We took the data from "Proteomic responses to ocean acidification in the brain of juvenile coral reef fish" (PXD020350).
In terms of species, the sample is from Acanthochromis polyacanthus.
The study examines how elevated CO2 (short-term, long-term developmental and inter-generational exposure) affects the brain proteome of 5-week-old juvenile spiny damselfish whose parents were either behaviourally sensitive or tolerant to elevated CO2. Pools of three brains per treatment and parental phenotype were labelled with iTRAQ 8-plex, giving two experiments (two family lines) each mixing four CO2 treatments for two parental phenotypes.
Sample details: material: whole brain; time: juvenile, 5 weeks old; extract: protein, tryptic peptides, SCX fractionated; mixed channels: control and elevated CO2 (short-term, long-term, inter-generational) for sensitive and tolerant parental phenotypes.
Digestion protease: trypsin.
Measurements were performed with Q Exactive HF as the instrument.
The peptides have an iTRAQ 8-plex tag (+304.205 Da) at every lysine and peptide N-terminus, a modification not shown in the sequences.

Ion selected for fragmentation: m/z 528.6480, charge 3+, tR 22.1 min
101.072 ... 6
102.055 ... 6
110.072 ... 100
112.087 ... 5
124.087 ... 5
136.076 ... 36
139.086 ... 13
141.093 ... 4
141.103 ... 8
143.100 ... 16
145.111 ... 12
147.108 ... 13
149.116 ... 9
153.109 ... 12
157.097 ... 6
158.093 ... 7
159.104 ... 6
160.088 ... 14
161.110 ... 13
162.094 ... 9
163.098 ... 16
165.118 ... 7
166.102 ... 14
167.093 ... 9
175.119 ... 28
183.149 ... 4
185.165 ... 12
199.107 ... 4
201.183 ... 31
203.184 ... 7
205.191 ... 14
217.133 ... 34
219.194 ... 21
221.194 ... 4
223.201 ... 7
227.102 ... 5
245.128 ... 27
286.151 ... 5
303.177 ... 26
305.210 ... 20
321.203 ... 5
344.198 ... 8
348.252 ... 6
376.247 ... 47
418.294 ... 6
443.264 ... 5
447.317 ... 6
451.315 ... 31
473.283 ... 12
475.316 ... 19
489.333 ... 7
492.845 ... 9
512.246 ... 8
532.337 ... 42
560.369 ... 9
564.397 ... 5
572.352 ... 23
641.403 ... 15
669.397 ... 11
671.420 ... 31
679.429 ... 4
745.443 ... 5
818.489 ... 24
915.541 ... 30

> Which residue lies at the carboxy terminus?
It is arginine (R).

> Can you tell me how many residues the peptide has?
It has 12 residues.

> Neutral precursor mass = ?
The calculation (m/z − 1.00728) × 3 returns 1582.922 Da.

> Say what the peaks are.
y1 (175.119) | y4 (473.283) | y5 (572.352) | y6 (671.420) | y7 (818.489) | y8 (915.541) | b1 (376.247) | b2 (475.316) | b3 (532.337) | b4 (669.397) | y1-NH3 (158.093) | a1 (348.252) | a4 (641.403) | internal VG (157.097) | internal PF-CO (217.133) | internal PF (245.128) | internal PFV (344.198) | internal PFVV (443.264) | imm. Q (101.072) | imm. H (110.072) | imm. R-NH3 (112.087) | tag ion (305.210)

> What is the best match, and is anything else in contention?
AVGHPFVVQLGR
Match probability: 99%

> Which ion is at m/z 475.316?
mz=475.316; ion=b2; description=the first 2 residues (AV), charge 1+

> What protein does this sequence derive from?
Exportin-1 (A0A3Q1EC96), residues 547 to 558.